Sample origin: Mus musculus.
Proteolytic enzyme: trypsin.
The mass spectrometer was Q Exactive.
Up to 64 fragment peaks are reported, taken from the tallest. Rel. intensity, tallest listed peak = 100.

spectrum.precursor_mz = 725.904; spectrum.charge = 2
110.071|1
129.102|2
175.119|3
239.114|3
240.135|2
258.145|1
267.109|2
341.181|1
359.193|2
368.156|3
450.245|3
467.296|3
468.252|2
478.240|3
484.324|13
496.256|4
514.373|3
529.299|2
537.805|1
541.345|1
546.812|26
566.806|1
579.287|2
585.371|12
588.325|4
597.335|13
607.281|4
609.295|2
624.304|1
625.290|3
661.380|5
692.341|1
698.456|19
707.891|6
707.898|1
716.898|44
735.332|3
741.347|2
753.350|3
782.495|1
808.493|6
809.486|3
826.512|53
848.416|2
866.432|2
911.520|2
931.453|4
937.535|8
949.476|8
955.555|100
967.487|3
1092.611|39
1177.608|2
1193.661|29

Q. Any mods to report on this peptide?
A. Modifications to report: none.

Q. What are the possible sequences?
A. EKTHEQLTPLVR
Probability correct: 99%

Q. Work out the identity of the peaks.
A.
imm H: 110.071
y1: 175.119
internal-TH: 239.114
b2-H2O: 240.135
b2: 258.145
internal-HE: 267.109
b3-H2O: 341.181
b3: 359.193
internal-THE: 368.156
y4-NH3: 467.296
b4-H2O: 478.240
y4: 484.324
b4: 496.256
y9-H2O 2+: 537.805
y9 2+: 546.812
y5: 585.371
y10-H2O 2+: 588.325
y10 2+: 597.335
b5-H2O: 607.281
b5: 625.290
y11 2+: 661.380
y6: 698.456
precursor-H2O 2+: 716.898
b6: 753.350
y7-NH3: 809.486
y7: 826.512
b7-H2O: 848.416
b7: 866.432
b8-H2O: 949.476
y8: 955.555
b8: 967.487
y9: 1092.611
b10: 1177.608
y10: 1193.661

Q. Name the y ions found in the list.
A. y1, y4, y5, y6, y7, y8, y9, y10 and y11.

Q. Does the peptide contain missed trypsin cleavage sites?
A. The number of missed sites is 1: after K2.

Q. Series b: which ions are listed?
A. b2, b3, b4, b5, b6, b7, b8 and b10.